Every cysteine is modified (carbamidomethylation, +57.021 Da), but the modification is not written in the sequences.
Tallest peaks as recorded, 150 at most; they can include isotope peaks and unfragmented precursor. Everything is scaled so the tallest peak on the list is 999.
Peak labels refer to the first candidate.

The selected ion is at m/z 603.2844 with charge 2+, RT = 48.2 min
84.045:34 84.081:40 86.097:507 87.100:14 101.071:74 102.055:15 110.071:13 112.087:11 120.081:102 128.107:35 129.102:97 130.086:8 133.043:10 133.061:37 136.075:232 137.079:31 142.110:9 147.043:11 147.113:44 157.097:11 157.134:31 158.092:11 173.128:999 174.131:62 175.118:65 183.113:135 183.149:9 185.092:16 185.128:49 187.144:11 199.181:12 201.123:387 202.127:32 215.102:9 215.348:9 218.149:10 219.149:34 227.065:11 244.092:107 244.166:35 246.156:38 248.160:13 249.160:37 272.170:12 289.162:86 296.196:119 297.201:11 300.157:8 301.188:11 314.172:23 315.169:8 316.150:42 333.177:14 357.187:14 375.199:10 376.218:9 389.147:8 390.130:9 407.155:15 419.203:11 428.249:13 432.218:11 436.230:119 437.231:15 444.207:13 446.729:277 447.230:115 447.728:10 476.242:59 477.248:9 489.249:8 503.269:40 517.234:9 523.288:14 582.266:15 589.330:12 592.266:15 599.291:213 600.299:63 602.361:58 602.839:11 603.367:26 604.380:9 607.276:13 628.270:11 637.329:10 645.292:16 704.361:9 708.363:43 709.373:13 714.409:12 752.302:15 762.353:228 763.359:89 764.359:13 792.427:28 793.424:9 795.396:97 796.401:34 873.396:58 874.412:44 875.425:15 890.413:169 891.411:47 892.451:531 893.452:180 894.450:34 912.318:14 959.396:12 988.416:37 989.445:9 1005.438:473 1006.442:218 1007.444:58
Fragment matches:
- 175.12: y(1) +R
- 289.16: y(3) +GG
- 436.23: y(4) +F
- 599.29: y(5) +Y
- 762.35: y(6) +Y
- 890.41: y(7) +Q
- 1005.44: y(8) +D
- 201.12: b(2) +TV
- 316.15: b(3) +D
- 444.21: b(4) +Q
- 607.28: b(5) +Y
- 158.09: y(1)-NH3
- 419.20: y(4)-NH3
- 582.27: y(5)-NH3
- 873.40: y(7)-NH3
- 988.42: y(8)-NH3
- 183.11: b(2)-H2O
- 173.13: a(2)
- 215.10: internal VD
- 244.09: internal DQ
- 407.16: internal DQY
- 84.05: imm. Q-NH3
- 101.07: imm. Q
- 112.09: imm. R-NH3
- 120.08: imm. F
- 136.08: imm. Y
- 137.08: imm. Y 13C
- 174.13: a(2) 13C
- 202.13: b(2) 13C
- 437.23: y(4) 13C
- 600.30: y(5) 13C
- 763.36: y(6) 13C
- 764.36: y(6) 13C2
- 891.41: y(7) 13C
- 1006.44: y(8) 13C
- 1007.44: y(8) 13C2
Top hit: TVDQYYFGGR (prob. 0.99)
Modifications: none
Share of listed intensity explained: 57%
Measured neutral mass: 1204.554 Da
Residues whose order the peaks leave open: T1-V2
Probably mixed in: VTIPSANFQTK, 2+, precursor 603.33. Ions: y(1) 147.11, y(2) 248.16, y(3) 376.22, y(4) 523.29, y(5) 637.33, y(6) 708.36, y(7) 795.40, y(8) 892.45

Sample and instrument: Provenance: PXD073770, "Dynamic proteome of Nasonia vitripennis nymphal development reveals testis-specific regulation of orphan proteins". Sampled organism(s): Nasonia vitripennis. The proteins underwent trypsin digestion. Instrument for these spectra: Q Exactive HF.